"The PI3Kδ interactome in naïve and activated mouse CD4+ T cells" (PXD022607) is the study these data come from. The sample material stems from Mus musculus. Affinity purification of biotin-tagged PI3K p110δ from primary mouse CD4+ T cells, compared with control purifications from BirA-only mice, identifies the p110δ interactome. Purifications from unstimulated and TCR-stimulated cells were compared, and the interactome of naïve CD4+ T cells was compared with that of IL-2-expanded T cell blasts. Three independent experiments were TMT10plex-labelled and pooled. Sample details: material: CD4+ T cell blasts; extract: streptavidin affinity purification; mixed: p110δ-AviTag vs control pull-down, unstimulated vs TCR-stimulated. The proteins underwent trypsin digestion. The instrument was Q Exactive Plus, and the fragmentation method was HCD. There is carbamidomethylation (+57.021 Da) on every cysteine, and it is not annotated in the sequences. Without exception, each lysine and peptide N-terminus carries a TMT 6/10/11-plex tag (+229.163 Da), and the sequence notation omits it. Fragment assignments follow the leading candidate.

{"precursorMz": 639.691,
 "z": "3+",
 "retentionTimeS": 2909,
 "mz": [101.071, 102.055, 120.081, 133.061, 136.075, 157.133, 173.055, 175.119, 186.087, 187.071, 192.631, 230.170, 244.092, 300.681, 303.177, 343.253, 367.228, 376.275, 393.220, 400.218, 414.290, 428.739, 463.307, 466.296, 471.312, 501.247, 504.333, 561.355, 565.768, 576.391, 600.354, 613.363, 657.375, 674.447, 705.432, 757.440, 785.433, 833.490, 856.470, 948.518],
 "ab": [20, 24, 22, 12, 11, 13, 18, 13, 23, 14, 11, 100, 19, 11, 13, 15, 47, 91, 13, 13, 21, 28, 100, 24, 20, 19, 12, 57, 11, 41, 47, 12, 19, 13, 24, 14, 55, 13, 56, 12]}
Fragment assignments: {"463.307": "y2+", "230.170": "whole tag", "376.275": "y1+", "856.470": "b7+", "785.433": "b6+", "600.354": "b4+", "576.391": "y3+", "705.432": "y4+", "102.055": "E immonium", "186.087": "int(GQ)", "414.290": "b2+", "101.071": "Q immonium", "471.312": "b3+", "657.375": "b5+", "244.092": "int(GEG)", "173.055": "int(DG)", "343.253": "b1+", "757.440": "a6+", "187.071": "int(GE)", "833.490": "y6+", "948.518": "y7+"}
Putative peptide: LAGEGQAIDGAELSK (confident)
Bond coverage: 13 of 14
Source protein: WD repeat-containing protein 37 (Wdr37, Q8CBE3)
Position in protein: 90-104
Taxon: Mus musculus